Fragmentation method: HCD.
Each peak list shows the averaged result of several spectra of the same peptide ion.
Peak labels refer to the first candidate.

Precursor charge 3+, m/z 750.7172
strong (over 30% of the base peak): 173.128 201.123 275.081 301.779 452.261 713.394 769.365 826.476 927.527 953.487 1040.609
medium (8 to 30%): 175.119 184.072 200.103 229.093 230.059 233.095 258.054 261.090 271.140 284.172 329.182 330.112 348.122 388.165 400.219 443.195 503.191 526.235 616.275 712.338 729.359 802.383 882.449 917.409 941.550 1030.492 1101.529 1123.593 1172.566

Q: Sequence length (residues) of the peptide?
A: Residues: 21.

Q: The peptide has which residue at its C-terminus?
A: Lysine (K)

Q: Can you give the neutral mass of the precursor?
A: Take the m/z, subtract 1.00728, multiply what remains by 3, and you get 2249.130 Da.

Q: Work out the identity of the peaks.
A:
  284.172 y2 +HK
  452.261 y4 +PA
  712.338 y6 +ME
  769.365 y7 +G
  882.449 y8 +L
  953.487 y9 +A
  1123.593 y11 +GL
  275.081 b2 +C(cam)N
  388.165 b3 +I
  503.191 b4 +D
  616.275 b5 +I
  729.359 b6 +L
  258.054 b2-17

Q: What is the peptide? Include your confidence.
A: C(cam)NIDILVNNAGLALGMEPAHK
Probability correct: 99%